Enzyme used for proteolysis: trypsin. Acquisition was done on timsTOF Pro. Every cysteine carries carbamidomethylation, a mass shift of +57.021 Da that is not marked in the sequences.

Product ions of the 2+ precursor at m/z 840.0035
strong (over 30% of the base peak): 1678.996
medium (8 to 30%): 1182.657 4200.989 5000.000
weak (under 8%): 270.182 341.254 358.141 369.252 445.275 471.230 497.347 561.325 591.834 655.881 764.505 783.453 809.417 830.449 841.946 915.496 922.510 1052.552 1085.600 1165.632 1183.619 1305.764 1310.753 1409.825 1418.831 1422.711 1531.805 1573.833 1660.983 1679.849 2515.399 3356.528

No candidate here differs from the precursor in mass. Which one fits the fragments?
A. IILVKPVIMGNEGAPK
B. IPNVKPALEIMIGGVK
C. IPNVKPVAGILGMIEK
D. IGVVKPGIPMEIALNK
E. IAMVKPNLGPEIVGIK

D, which is IGVVKPGIPMEIALNK. A count of matched b and y ions gives 1 for A, 1 for B, 1 for C, 15 for D and 1 for E.

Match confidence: firm
Ion assignments: 270.182 -> b3 | 341.254 -> a4 | 358.141 -> internal-PME | 369.252 -> b4 | 445.275 -> y4 | 471.230 -> internal-IPME | 497.347 -> b5 | 561.325 -> b11^2 | 591.834 -> y11^2 | 655.881 -> y12^2 | 764.505 -> b8 | 783.453 -> y15^2 | 915.496 -> y8 | 1085.600 -> y10 | 1165.632 -> y11-17 | 1182.657 -> y11 | 1305.764 -> b13 | 1310.753 -> y12 | 1409.825 -> y13 | 1678.996 -> precursor